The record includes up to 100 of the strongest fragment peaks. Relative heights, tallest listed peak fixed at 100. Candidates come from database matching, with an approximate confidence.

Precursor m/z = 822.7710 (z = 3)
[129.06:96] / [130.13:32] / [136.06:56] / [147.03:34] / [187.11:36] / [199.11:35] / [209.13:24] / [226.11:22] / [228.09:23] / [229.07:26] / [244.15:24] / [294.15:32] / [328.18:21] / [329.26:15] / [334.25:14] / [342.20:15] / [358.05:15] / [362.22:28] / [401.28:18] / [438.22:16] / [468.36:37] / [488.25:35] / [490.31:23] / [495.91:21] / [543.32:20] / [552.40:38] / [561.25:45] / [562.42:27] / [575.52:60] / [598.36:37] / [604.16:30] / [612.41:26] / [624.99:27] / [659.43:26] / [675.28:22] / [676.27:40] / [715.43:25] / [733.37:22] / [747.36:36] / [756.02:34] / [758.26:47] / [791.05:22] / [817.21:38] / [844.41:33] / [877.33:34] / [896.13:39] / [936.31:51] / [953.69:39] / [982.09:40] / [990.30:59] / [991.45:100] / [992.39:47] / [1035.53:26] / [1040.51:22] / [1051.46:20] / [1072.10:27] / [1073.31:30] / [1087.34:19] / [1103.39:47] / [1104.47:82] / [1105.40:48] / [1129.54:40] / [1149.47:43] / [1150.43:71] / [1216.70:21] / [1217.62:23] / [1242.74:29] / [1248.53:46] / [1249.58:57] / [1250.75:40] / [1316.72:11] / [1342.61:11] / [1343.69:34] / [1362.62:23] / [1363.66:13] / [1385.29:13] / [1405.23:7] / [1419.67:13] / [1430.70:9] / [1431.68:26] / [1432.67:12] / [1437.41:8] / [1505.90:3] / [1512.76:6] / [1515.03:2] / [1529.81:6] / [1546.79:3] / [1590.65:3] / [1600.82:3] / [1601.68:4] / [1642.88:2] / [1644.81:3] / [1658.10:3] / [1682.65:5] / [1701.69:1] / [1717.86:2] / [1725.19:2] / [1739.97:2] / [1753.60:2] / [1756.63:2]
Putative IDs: {"LFRNALEVEGLTKGFDN[+0.9840]GPLFK": 0.98}
Elemental formula: C114H176N28O33 | Calculated mass: 2465.2955 Da | Precursor mass error: -1.7 ppm | Explained intensity: 26% | Cleavages seen: 12 of 21 | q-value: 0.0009 | Residues whose order the peaks leave open: L1-F2, N4-L6, V8-G10, K13-D16, P19-L20
Peak identities: y1 (147.03); y2 (294.15); y5 (561.25); y6 (676.27); y20++ (1103.39); b3++ (209.13); b6 (715.43); b6++ (358.05); b7 (844.41); b10 (1129.54); b11 (1242.74); b12 (1343.69); b16++ (896.13); b17++ (953.69); b18++ (982.09); b20++ (1087.34); y1-H2O (129.06); y5-H2O (543.32); b14-H2O++ (756.02)

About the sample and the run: Protease: trypsin. These are HCD spectra acquired on Orbitrap Fusion. Low-resolution MS/MS; allow 0.5 m/z on fragment masses.